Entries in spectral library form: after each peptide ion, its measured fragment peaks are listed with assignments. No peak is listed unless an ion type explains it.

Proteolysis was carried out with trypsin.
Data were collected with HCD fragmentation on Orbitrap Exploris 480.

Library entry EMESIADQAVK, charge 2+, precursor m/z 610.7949
129.103;53 "y1-H2O"
130.087;11 "y1-NH3"
147.114;23 "y1"
173.130;13 "int SI-CO"
199.073;18 "int ES-H2O"
201.125;6 "int SI"
217.083;11 "int ES"
233.097;69 "a2"
243.081;32 "b2-H2O"
246.183;13 "y2"
261.092;20 "b2"
315.132;20 "int ADQ"
317.220;14 "y3"
372.125;12 "b3-H2O"
386.170;21 "int ADQA"
428.254;8 "y4-NH3"
445.279;20 "y4"
459.158;14 "b4-H2O"
560.307;26 "y5"
631.345;100 "y6"
744.431;31 "y7"
831.463;58 "y8"
942.495;11 "y9-H2O"
960.507;41 "y9"
How sure: 0.99

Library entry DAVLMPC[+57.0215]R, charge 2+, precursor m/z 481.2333
159.077;37 "a2"
175.120;26 "y1"
185.166;10 "int VL-CO"
187.072;61 "b2"
213.160;10 "int VL"
258.092;6 "int PC[+57.0215]"
258.147;5 "a3"
286.141;44 "b3"
399.226;7 "b4"
415.178;20 "y3-NH3"
432.205;64 "y3"
546.222;4 "y4-NH3"
563.246;64 "y4"
676.331;100 "y5"
775.398;19 "y6"
How sure: 0.99

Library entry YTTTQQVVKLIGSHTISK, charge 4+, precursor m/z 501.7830
129.103;24 "y1-H2O"
130.087;15 "y1-NH3"
136.077;100 "Imm-Y"
147.114;3 "y1"
175.109;15 "int TT-CO"
185.094;8 "int TT-H2O"
203.104;8 "int TT"
230.115;4 "int TQ"
234.146;7 "y2"
237.125;28 "a2"
247.110;3 "b2-H2O"
257.126;3 "int QQ"
448.281;4 "y4"
542.332;4 "y10++"
585.338;3 "y5"
591.867;3 "y11++"
705.432;4 "y13++"
729.394;20 "y7"
760.955;8 "y14-NH3++"
769.464;4 "y14++"
769.963;5 "y14++ 13C"
819.987;4 "y15++"
842.480;11 "y8"
955.561;6 "y9"
How sure: 0.99

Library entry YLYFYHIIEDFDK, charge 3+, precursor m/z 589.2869
120.082;12 "Imm-F"
129.103;6 "y1-H2O"
130.087;7 "y1-NH3"
136.077;100 "Imm-Y"
147.114;6 "y1"
249.161;38 "a2"
262.142;9 "y2"
277.156;8 "b2"
283.147;13 "int YF-CO"
301.132;6 "int YH"
311.142;9 "int YF"
409.211;10 "y3"
508.762;10 "y8++"
524.241;5 "y4"
653.286;6 "y5"
766.371;12 "y6"
879.454;14 "y7"
1016.509;9 "y8"
How sure: 0.99

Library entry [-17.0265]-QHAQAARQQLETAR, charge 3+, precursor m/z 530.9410
175.120;24 "y1"
221.104;75 "a2"
249.099;100 "b2"
320.138;15 "b3"
347.207;11 "y3"
525.270;38 "parent-NH3+++"
536.800;28 "y9++"
572.319;49 "y10++"
589.336;14 "y5"
636.348;50 "y11++"
663.351;27 "y12-NH3++"
671.868;93 "y12++"
How sure: 0.99